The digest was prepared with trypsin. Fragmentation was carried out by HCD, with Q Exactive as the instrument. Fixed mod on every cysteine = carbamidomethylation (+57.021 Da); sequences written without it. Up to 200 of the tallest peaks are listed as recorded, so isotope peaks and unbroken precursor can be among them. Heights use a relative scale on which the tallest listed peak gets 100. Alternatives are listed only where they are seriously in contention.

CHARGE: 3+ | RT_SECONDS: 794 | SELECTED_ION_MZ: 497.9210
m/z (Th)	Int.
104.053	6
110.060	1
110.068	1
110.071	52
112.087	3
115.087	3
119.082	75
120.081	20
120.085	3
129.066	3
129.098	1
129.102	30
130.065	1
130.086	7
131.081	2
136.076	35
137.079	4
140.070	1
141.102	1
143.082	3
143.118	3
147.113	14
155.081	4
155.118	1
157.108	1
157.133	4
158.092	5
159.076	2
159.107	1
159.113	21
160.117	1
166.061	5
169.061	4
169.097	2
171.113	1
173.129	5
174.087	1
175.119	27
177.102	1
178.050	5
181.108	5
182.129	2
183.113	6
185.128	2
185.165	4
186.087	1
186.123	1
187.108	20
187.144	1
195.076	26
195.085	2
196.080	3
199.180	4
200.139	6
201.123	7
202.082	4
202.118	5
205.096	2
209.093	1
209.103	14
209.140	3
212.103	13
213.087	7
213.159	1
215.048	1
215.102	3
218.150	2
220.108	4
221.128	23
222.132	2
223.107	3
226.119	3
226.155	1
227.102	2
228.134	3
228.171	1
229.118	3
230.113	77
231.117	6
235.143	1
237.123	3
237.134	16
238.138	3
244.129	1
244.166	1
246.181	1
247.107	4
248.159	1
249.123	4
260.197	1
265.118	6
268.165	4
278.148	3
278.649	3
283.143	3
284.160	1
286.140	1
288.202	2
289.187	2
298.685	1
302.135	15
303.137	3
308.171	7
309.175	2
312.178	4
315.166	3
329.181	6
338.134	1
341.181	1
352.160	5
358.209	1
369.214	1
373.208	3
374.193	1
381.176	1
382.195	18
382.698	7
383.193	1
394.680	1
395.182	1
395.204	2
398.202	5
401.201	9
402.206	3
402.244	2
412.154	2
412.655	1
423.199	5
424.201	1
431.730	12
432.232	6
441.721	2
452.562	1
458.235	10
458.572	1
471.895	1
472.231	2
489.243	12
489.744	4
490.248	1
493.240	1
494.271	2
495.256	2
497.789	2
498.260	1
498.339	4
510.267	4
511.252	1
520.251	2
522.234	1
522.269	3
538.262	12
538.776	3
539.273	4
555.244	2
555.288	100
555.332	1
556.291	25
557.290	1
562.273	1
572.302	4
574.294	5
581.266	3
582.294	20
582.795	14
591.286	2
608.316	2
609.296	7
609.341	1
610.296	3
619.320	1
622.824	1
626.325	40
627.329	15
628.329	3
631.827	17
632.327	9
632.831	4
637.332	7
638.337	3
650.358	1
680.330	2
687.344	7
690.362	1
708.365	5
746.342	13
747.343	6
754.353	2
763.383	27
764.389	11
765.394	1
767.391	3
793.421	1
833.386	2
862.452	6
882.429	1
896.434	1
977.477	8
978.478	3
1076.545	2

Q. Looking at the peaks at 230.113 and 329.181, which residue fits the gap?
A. Observed difference: 99.068. Matching residue: valine (V). Residue mass: 99.068.

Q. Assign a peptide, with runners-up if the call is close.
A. {"TQVSVDVHAPGPER": "very likely"}

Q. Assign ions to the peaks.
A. 175.119 is y1 +R, 458.235 is y4 +GPE, 555.288 is y5 +P, 278.148 is y5^2, 626.325 is y6 +A, 763.383 is y7 +H, 382.195 is y7^2, 862.452 is y8 +V, 431.730 is y8^2, 977.477 is y9 +D, 489.243 is y9^2, 1076.545 is y10 +V, 538.776 is y10^2, 582.294 is y11^2 +S, 631.827 is y12^2 +V, 230.113 is b2 +TQ, 329.181 is b3 +V, 157.108 is y1-H2O, 158.092 is y1-NH3, 538.262 is y5-NH3, 608.316 is y6-H2O, 609.296 is y6-NH3, 622.824 is y12-H2O^2, 687.344 is y13-NH3^2, 212.103 is b2-H2O, 213.087 is b2-NH3, 398.202 is b4-H2O, 202.118 is a2, 141.102 is AP-CO internal, 155.081 is PG internal, 159.113 is VS-CO internal, 169.097 is AP internal, 181.108 is HA-CO internal, 187.108 is VS internal, 200.139 is QV-CO internal, 209.093 is PE-H2O internal, 209.103 is HA internal, 209.140 is VH-CO internal, 215.102 is VD internal, 226.119 is APG internal, 227.102 is PE internal, 228.134 is QV internal, 237.134 is VH internal, 302.135 is SVD internal, 308.171 is VHA internal, 315.166 is QVS internal, 352.160 is DVH internal, 381.176 is PGPE internal, 401.201 is VSVD internal, 423.199 is DVHA internal, 110.071 is immonium H, 112.087 is immonium R-NH3, 160.117 is VS-CO internal M+1, 231.117 is b2 M+1, 238.138 is VH internal M+1, 303.137 is SVD internal M+1, 309.175 is VHA internal M+1, 382.698 is y7^2 M+1, 402.206 is VSVD internal M+1, 424.201 is DVHA internal M+1, 432.232 is y8^2 M+1, 489.744 is y9^2 M+1, 490.248 is y9^2 M+2, 556.291 is y5 M+1, 557.290 is y5 M+2, 582.795 is y11^2 M+1, 610.296 is y6-NH3 M+1, 627.329 is y6 M+1, 628.329 is y6 M+2, 632.327 is y12^2 M+1, 632.831 is y12^2 M+2, 764.389 is y7 M+1, 765.394 is y7 M+2, 978.478 is y9 M+1

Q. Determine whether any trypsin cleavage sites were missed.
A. No missed sites.

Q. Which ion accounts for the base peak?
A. The signal at m/z 555.288 corresponds to y5, namely the last 5 residues (PGPER), charge 1+.

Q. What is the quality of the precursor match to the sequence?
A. With a calculated m/z of 497.9232, the error comes to -4.4 ppm.

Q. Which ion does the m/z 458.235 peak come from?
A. The peak at m/z 458.235 is assigned to y4, which represents the last 4 residues (GPER), charge 1+.